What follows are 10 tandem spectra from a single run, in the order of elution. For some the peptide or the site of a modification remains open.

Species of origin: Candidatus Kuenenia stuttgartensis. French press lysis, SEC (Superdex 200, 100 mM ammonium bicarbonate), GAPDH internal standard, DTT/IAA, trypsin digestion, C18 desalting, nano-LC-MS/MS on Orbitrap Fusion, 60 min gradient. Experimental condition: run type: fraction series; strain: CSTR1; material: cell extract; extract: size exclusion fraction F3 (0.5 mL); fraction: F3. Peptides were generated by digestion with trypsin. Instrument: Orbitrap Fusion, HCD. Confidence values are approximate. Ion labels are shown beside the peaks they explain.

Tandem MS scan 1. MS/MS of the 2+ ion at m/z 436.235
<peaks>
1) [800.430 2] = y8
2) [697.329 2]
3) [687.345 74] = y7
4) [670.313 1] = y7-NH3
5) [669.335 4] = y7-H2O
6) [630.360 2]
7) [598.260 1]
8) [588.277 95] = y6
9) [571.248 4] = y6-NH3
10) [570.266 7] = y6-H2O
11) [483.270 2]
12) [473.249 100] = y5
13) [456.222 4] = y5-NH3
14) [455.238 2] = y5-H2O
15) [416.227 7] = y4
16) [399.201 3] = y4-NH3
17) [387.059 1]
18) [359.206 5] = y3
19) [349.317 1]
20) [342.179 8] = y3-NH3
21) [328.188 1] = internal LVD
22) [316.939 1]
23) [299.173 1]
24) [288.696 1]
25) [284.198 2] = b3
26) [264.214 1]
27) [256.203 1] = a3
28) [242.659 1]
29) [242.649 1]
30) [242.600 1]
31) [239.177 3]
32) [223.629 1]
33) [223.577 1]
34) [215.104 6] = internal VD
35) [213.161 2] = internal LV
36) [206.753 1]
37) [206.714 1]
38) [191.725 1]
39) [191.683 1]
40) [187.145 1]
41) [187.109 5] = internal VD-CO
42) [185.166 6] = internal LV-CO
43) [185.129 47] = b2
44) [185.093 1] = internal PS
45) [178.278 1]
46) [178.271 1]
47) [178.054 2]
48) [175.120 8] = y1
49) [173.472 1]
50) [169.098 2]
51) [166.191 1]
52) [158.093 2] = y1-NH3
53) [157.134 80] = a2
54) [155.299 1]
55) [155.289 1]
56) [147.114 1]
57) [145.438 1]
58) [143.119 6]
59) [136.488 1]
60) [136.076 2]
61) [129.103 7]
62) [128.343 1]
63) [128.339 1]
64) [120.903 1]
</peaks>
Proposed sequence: ALVDGGPSR
Assignment confidence: firm, 99%
Close rivals: nothing close
Monoisotopic mass: 870.4559 Da; Explained intensity: 88%; Bond coverage: 7 of 8; Taxon: Kuenenia stuttgartiensis; Measured neutral mass: 870.455 Da; Residues whose order the peaks leave open: P7-S8

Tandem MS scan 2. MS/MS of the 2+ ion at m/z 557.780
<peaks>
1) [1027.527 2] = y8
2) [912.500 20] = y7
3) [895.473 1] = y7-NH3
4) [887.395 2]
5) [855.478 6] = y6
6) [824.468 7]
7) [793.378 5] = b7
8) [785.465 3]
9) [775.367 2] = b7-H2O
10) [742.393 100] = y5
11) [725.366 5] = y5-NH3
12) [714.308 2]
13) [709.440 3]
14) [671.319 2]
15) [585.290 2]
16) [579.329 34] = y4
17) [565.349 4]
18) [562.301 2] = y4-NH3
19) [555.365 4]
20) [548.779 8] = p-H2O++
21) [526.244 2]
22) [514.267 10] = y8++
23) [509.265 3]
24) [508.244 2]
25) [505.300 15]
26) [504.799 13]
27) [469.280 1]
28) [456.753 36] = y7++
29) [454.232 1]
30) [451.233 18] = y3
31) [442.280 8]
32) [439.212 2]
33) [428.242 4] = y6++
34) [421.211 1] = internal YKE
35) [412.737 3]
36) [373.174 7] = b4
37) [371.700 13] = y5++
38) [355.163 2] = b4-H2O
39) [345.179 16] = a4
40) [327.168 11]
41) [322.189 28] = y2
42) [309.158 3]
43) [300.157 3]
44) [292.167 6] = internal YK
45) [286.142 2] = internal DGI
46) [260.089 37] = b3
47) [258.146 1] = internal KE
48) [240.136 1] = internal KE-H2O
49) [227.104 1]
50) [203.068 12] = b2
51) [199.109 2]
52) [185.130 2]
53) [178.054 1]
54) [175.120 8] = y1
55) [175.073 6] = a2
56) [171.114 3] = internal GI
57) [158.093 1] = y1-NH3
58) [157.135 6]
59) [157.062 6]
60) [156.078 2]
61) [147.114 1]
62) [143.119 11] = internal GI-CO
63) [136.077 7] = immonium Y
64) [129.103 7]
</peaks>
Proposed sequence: SDGIYKEFR
Assignment confidence: firm, 99%
Close rivals: nothing close
Monoisotopic mass: 1113.5455 Da; Explained intensity: 77%; Bond coverage: 8 of 8; Taxon: Kuenenia stuttgartiensis; Measured neutral mass: 1113.545 Da; Residues whose order the peaks leave open: none

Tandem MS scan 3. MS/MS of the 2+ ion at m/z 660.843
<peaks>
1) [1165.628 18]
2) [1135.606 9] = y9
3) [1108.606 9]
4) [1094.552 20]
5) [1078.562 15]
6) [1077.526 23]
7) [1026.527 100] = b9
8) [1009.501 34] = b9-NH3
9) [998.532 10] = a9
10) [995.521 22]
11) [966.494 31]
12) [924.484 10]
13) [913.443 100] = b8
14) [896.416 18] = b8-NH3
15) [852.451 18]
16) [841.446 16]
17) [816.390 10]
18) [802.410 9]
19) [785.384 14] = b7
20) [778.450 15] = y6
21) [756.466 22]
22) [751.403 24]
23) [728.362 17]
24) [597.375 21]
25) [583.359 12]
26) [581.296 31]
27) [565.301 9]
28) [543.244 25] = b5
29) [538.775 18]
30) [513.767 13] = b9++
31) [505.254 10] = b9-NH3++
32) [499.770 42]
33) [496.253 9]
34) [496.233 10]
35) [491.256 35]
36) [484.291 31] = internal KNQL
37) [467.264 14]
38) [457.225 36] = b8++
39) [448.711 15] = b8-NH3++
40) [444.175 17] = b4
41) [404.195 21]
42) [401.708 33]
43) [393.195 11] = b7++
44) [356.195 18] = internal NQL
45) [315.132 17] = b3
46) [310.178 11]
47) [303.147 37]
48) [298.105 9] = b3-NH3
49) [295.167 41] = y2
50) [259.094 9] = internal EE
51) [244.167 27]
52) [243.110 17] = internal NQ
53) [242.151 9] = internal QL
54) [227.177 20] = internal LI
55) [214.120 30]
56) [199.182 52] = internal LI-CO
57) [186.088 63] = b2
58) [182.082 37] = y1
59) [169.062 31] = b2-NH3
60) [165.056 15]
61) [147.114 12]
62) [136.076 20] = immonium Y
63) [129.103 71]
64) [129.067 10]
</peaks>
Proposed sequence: GQEEVKNQLIY
Assignment confidence: firm, 99%
Close rivals: nothing close
Monoisotopic mass: 1319.6721 Da; Explained intensity: 52%; Bond coverage: 8 of 10; Taxon: Kuenenia stuttgartiensis; Measured neutral mass: 1319.671 Da; Residues whose order the peaks leave open: G1-Q2, K6-N7

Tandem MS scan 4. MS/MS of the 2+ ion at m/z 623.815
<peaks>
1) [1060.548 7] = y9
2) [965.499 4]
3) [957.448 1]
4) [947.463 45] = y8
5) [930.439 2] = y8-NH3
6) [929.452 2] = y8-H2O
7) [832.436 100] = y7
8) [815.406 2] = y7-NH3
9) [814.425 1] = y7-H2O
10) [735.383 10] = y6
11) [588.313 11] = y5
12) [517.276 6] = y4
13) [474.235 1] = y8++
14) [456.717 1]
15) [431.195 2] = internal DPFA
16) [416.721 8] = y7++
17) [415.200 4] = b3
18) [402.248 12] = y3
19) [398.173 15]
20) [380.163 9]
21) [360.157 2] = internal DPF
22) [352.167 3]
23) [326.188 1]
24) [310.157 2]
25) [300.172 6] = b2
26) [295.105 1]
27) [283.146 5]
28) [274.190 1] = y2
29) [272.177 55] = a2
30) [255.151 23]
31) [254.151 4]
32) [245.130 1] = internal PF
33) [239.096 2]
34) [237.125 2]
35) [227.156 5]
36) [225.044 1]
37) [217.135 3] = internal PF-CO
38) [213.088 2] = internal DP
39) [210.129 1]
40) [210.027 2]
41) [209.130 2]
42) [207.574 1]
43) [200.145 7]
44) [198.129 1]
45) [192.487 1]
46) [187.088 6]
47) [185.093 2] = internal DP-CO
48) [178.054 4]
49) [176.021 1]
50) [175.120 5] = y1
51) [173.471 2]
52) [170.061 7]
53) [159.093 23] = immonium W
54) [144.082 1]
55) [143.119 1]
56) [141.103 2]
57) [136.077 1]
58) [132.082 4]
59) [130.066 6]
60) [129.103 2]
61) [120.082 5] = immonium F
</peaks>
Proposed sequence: WIDPFADQVR
Assignment confidence: firm, 99%
Close rivals: nothing close
Monoisotopic mass: 1245.6142 Da; Explained intensity: 71%; Bond coverage: 9 of 9; Measured neutral mass: 1245.615 Da; Residues whose order the peaks leave open: none

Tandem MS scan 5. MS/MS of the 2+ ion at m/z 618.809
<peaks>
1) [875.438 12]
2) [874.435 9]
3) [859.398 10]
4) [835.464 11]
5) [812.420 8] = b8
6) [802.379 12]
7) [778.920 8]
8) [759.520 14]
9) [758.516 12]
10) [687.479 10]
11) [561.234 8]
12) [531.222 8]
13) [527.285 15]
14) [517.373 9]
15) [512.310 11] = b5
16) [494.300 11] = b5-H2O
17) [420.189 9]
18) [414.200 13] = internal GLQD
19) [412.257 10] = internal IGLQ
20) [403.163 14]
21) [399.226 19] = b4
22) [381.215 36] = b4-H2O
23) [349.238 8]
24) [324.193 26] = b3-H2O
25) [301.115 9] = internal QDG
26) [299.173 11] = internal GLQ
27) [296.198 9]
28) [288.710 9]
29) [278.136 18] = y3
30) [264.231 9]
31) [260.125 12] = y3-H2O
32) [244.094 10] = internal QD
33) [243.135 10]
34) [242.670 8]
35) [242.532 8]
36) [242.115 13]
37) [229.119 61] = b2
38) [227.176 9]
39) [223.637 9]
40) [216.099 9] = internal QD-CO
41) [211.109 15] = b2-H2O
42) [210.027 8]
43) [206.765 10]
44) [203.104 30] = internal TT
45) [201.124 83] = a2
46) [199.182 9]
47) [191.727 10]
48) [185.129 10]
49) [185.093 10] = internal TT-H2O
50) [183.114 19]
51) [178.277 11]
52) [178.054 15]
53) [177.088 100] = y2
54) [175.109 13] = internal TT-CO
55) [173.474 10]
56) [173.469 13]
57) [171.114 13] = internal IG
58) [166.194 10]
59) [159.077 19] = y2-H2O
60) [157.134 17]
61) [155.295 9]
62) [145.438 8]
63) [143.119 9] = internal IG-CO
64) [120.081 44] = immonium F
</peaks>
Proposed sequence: EVIGLQDGFTTG
Assignment confidence: firm, 99%
Close rivals: nothing close
Monoisotopic mass: 1235.6034 Da; Explained intensity: 59%; Bond coverage: 6 of 11; Taxon: Kuenenia stuttgartiensis; Measured neutral mass: 1235.603 Da; Residues whose order the peaks leave open: E1-V2, I3-G4, Q6-G8, T11-G12

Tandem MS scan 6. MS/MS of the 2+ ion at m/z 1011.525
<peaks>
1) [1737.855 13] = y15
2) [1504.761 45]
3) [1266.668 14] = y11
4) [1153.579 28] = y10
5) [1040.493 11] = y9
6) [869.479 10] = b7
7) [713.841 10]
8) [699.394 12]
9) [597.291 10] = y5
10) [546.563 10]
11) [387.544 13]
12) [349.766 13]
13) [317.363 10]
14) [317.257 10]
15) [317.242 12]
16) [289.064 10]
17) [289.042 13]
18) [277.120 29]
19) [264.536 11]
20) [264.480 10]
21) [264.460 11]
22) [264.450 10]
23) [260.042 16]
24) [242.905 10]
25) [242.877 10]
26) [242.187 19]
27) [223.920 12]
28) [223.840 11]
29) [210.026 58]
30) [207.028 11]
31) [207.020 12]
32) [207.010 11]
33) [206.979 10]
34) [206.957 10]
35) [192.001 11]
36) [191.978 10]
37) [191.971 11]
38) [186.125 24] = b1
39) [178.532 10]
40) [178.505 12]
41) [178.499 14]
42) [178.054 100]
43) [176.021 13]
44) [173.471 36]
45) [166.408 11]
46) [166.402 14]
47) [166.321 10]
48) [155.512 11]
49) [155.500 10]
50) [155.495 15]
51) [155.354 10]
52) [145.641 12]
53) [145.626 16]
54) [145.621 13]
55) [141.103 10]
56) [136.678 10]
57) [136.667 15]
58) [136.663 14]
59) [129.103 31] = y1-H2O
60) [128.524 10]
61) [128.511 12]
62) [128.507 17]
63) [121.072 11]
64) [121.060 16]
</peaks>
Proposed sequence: (cam)-KVEDNLILNSLESDFTK
Assignment confidence: speculative, 25%
Close rivals: K(cam)VEDNLILNSLESDFTK [speculative, 10%]
Too few site-determining ions to place the modification firmly.
Measured neutral mass: 2021.035 Da

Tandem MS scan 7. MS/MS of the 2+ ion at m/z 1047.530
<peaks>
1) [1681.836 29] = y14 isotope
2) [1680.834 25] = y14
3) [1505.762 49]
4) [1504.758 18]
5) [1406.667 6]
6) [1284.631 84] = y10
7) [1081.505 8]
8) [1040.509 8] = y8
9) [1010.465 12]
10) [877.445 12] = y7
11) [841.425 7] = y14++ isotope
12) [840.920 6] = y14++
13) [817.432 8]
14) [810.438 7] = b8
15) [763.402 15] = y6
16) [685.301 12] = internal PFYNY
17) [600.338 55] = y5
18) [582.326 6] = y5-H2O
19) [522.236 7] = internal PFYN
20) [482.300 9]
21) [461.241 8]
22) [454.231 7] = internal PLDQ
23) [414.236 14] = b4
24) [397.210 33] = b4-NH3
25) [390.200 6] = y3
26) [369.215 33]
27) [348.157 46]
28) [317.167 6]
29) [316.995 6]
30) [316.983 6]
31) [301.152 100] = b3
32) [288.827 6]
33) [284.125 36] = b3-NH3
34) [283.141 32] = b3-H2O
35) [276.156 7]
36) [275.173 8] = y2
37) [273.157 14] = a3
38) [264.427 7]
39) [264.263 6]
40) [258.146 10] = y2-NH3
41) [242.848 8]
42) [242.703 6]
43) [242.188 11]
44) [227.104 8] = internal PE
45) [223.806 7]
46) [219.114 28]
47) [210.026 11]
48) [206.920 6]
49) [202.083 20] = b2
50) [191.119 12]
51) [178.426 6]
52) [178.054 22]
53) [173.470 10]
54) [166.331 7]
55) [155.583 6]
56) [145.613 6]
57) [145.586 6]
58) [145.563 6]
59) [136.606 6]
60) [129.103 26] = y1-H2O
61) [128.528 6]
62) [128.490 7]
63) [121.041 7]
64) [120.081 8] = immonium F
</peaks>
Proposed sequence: NSVLPEGIPFYNYPLDQK
Assignment confidence: firm, 99%
Close rivals: nothing close
Monoisotopic mass: 2093.0470 Da; Explained intensity: 58%; Bond coverage: 10 of 17; Taxon: Kuenenia stuttgartiensis; Measured neutral mass: 2093.045 Da; Residues whose order the peaks leave open: N1-S2, P5-I8, P9-F10, P14-L15, Q17-K18

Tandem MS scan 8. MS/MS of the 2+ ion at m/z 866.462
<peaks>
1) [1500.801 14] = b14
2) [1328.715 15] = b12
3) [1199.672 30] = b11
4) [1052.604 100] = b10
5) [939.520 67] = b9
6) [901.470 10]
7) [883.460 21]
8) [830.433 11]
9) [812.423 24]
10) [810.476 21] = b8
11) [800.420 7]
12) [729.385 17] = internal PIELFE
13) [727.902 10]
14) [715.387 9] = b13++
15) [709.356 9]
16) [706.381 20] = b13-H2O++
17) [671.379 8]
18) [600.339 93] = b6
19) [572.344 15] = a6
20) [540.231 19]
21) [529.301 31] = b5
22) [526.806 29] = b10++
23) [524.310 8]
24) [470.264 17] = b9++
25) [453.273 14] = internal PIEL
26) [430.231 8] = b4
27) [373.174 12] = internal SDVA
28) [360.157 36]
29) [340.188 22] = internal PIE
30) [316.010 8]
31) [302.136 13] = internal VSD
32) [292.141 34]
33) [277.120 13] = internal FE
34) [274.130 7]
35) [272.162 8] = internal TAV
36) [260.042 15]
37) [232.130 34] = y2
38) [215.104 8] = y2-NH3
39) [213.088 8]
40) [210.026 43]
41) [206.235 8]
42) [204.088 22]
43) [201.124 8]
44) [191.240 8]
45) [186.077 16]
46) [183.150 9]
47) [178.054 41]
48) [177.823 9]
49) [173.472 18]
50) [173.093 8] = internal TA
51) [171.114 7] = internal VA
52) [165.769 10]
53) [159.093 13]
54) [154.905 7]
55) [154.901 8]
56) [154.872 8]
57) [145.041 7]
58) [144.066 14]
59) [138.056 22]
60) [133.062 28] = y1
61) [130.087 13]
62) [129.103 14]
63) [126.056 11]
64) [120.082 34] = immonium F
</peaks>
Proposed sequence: KVSDVAPIELFETAVN
Assignment confidence: firm, 99%
Close rivals: nothing close
Monoisotopic mass: 1730.9091 Da; Explained intensity: 56%; Bond coverage: 11 of 15; Taxon: Kuenenia stuttgartiensis; Measured neutral mass: 1730.909 Da; Residues whose order the peaks leave open: K1-D4, P7-I8

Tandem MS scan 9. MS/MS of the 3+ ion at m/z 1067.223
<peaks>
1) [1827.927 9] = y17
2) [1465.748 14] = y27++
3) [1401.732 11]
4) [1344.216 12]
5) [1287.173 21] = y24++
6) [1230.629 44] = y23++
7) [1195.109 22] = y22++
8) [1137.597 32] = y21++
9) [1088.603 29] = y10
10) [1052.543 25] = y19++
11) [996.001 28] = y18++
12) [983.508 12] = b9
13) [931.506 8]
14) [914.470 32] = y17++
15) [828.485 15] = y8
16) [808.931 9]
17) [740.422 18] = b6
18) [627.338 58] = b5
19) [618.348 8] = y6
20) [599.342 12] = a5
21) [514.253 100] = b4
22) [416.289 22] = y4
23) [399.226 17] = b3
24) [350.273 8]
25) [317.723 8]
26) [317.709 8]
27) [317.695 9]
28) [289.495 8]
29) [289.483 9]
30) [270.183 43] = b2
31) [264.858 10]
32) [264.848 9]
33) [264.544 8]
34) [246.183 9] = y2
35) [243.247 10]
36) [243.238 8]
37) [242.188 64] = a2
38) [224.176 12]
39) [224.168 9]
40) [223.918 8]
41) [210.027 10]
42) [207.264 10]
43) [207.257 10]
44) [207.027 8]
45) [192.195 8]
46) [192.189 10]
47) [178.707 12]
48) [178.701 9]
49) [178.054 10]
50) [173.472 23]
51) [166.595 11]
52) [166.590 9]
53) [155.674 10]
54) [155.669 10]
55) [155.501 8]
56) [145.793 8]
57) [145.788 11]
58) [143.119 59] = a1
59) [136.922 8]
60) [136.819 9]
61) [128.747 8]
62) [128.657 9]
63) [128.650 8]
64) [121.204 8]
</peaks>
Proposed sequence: (cam)-IVEDLIADGLLYPDAANRDPYPLSDGIVK
Assignment confidence: fair, 70%
Close rivals: nothing close
Measured neutral mass: 3198.647 Da

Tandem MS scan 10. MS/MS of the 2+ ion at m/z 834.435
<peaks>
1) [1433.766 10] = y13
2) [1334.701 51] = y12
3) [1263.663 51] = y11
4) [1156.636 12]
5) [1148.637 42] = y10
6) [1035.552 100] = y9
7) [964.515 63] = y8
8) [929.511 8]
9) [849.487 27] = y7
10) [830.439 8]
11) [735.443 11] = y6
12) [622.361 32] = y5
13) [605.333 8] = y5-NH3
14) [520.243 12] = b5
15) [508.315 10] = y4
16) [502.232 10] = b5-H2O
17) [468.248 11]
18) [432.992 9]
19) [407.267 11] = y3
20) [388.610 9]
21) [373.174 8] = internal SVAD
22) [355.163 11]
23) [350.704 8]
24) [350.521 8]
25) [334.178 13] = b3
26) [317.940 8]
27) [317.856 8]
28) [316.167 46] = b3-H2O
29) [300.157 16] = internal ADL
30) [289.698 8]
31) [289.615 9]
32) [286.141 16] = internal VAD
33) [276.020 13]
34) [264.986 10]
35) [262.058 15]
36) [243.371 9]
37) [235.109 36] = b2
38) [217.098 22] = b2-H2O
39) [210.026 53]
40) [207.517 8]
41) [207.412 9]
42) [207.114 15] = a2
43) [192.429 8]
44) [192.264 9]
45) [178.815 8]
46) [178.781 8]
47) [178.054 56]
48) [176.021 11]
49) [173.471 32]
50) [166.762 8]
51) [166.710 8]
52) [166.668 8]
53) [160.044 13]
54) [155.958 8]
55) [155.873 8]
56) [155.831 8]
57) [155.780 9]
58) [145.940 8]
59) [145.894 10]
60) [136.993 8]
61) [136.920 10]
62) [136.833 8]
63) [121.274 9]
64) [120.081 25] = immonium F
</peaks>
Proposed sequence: FSVADLADNINTFIK
Assignment confidence: firm, 99%
Close rivals: nothing close
Monoisotopic mass: 1666.8566 Da; Explained intensity: 57%; Bond coverage: 11 of 14; Taxon: Kuenenia stuttgartiensis; Measured neutral mass: 1666.855 Da; Residues whose order the peaks leave open: F1-S2, F13-K15